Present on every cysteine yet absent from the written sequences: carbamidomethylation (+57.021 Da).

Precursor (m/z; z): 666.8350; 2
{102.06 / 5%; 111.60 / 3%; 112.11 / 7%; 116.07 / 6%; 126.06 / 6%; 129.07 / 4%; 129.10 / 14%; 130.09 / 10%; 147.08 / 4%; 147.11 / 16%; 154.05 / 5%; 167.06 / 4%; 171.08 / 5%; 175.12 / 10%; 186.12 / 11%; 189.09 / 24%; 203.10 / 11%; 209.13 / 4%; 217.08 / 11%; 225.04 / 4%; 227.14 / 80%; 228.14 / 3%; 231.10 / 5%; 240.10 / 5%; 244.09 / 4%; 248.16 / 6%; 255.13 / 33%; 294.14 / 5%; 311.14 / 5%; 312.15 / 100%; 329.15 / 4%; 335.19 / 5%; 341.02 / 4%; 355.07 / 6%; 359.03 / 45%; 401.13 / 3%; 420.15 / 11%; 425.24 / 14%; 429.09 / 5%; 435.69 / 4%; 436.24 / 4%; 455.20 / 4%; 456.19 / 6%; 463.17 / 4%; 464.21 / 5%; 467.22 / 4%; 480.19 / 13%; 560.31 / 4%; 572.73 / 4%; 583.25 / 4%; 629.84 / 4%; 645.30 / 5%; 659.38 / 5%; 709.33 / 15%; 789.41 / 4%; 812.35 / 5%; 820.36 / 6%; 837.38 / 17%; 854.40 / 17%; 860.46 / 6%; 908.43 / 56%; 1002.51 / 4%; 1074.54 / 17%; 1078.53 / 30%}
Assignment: (+26.02)-DLGLAQDSATSTK (moderate)
Assigned peaks:
{102.06 / 5% = ?; 111.60 / 3% = ?; 112.11 / 7% = ?; 116.07 / 6% = ?; 126.06 / 6% = ?; 129.07 / 4% = ?; 129.10 / 14% = y(1)-H2O; 130.09 / 10% = y(1)-NH3; 147.08 / 4% = ?; 147.11 / 16% = y(1); 154.05 / 5% = ?; 167.06 / 4% = ?; 171.08 / 5% = int(TS-H2O); 175.12 / 10% = ?; 186.12 / 11% = ?; 189.09 / 24% = int(TS); 203.10 / 11% = ?; 209.13 / 4% = ?; 217.08 / 11% = ?; 225.04 / 4% = ?; 227.14 / 80% = a(2); 228.14 / 3% = ?; 231.10 / 5% = ?; 240.10 / 5% = ?; 244.09 / 4% = int(QD); 248.16 / 6% = y(2); 255.13 / 33% = b(2); 294.14 / 5% = b(3)-H2O; 311.14 / 5% = ?; 312.15 / 100% = b(3); 329.15 / 4% = ?; 335.19 / 5% = y(3); 341.02 / 4% = ?; 355.07 / 6% = ?; 359.03 / 45% = ?; 401.13 / 3% = ?; 420.15 / 11% = ?; 425.24 / 14% = b(4); 429.09 / 5% = ?; 435.69 / 4% = ?; 436.24 / 4% = y(4); 455.20 / 4% = ?; 456.19 / 6% = ?; 463.17 / 4% = ?; 464.21 / 5% = ?; 467.22 / 4% = ?; 480.19 / 13% = ?; 560.31 / 4% = ?; 572.73 / 4% = ?; 583.25 / 4% = ?; 629.84 / 4% = ?; 645.30 / 5% = ?; 659.38 / 5% = ?; 709.33 / 15% = y(7); 789.41 / 4% = ?; 812.35 / 5% = ?; 820.36 / 6% = y(8)-NH3; 837.38 / 17% = y(8); 854.40 / 17% = ?; 860.46 / 6% = ?; 908.43 / 56% = y(9); 1002.51 / 4% = ?; 1074.54 / 17% = ?; 1078.53 / 30% = y(11)}

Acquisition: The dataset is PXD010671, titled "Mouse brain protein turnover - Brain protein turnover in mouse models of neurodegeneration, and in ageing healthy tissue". The sample was taken from Mus musculus. The digesting enzyme was trypsin. Instrument used: Q Exactive. Fragmentation used: HCD.